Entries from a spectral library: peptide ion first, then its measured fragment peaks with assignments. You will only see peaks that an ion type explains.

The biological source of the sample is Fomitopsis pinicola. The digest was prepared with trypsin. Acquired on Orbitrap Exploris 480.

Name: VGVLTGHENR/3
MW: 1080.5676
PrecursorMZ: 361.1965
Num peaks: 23
129.10 100 a2
129.11 6 Imm-R
157.10 48 b2
158.09 14 y1-NH3
175.12 61 y1
185.17 13 VL-CO internal
187.14 14 LT-CO internal
213.16 7 VL internal
215.14 12 LT internal
270.18 8 GVL internal
278.14 29 y4^2
289.16 20 y2
306.65 24 y5^2
348.16 12 y6-H2O^2
357.17 49 y6^2
404.71 9 y7-H2O^2
413.71 28 y7^2
418.20 16 y3
491.76 12 y9^2
555.26 16 y4
612.29 65 y5
713.33 96 y6
826.42 43 y7
ID confidence: 0.99

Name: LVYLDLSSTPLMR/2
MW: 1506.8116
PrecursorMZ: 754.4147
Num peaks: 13
136.08 92 Imm-Y
175.12 64 y1
185.17 62 a2
213.16 78 b2
376.22 17 b3
392.18 40 YLD internal
516.29 19 y4
704.38 31 y6
791.40 100 y7
904.49 59 y8
1019.51 89 y9
1132.61 45 y10
1295.67 36 y11
ID confidence: 0.99